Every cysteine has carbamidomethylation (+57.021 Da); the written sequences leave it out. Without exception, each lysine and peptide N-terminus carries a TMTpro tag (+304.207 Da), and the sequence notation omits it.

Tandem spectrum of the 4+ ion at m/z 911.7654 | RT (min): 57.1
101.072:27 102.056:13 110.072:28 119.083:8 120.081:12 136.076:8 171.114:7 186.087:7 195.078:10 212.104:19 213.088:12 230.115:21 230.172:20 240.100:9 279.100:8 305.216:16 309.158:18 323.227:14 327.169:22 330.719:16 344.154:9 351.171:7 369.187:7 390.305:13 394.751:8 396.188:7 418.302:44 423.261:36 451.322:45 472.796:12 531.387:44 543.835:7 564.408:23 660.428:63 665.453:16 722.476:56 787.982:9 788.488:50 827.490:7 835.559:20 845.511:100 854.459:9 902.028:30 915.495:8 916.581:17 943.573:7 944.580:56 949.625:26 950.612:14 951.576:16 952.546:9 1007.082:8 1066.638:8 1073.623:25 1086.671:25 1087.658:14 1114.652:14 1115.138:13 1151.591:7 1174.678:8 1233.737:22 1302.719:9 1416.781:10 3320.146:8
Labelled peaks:
m/z 101.07: immonium Q
m/z 102.06: immonium E
m/z 110.07: immonium H
m/z 120.08: immonium F
m/z 171.11: int(LG)
m/z 186.09: int(QG)
m/z 212.10: int(NP)
m/z 230.12: int(TQ)
m/z 305.22: whole tag
m/z 309.16: int(PTQ-H2O)
m/z 327.17: int(PTQ)
m/z 390.31: a1+
m/z 418.30: b1+
m/z 451.32: y1+
m/z 531.39: b2+
m/z 543.84: y7++
m/z 564.41: y2+
m/z 660.43: b3+
m/z 665.45: y3+
m/z 722.48: y4+
m/z 788.49: b4+
m/z 827.49: b5-H2O+
m/z 835.56: y5+
m/z 845.51: b5+
m/z 902.03: y14++
m/z 916.58: a6+
m/z 944.58: b6+
m/z 951.58: y15++
m/z 1007.08: y16-NH3++
m/z 1073.62: b7+
m/z 1086.67: y7+
m/z 1114.65: y18++
m/z 1174.68: b8+
m/z 1233.74: y8+
m/z 1302.72: b9+
m/z 1416.78: b10+
Possible sequences:
* LLEQGVETQNPTQVGTALQVFHNLGTLK | confident
Mods: only the fixed ones
Elemental formula: C150[13C]14H269N39[15N]4O49
Monoisotopic mass: 3643.0230 Da
Mass error: +2.6 ppm
From protein: Conserved oligomeric Golgi complex subunit 5 (Cog5, Q8C0L8)
Position in protein: 215-242
Species: Mus musculus
Order not shown by the fragments: P11-Q13, G15-V20, H22-N23

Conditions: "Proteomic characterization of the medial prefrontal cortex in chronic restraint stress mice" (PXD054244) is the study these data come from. The sample was sourced from Mus musculus. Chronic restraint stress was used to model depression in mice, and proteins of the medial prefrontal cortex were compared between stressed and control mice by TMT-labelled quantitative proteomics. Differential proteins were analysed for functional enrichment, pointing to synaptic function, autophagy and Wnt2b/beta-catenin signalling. Recorded for this sample: material: medial prefrontal cortex. The protease used was trypsin. What were the spectra measured on? Orbitrap Fusion Lumos.